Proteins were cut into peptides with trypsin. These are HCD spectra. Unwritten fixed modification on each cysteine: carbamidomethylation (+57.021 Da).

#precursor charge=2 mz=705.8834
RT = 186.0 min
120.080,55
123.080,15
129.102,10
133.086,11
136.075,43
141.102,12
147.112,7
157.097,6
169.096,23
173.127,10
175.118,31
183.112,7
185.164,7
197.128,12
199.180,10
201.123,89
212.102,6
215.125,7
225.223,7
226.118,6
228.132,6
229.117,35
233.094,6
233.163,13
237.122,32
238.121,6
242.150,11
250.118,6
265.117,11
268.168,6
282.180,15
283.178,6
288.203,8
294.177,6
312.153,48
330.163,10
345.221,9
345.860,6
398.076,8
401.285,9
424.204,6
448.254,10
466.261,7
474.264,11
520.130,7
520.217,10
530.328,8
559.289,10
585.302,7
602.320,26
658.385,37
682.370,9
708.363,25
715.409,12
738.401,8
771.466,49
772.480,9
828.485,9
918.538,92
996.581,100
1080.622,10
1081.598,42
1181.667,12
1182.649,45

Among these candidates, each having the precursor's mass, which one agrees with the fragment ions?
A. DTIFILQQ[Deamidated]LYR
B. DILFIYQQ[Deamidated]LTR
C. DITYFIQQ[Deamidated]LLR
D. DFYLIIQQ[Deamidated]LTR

The answer is C, DITYFIQQ[Deamidated]LLR. Compare the matched b and y ions: 4 for A, 3 for B, 11 for C and 1 for D.

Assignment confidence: 0.95
Also possible: DITYFIQ[Deamidated]QLLR (confidence 0.05)
Assigned peaks, taking the likeliest candidate: y1 175.118; y2 288.203; y3 401.285; y4 530.328; y5 658.385; y6 771.466; y7 918.538; y8 1081.598; y9 1182.649; b2 229.117; b3 330.163; b3-H2O 312.153; a2 201.123; internal TY-CO 237.122; internal IQ 242.150; internal TY 265.117; immonium F 120.080; immonium Y 136.075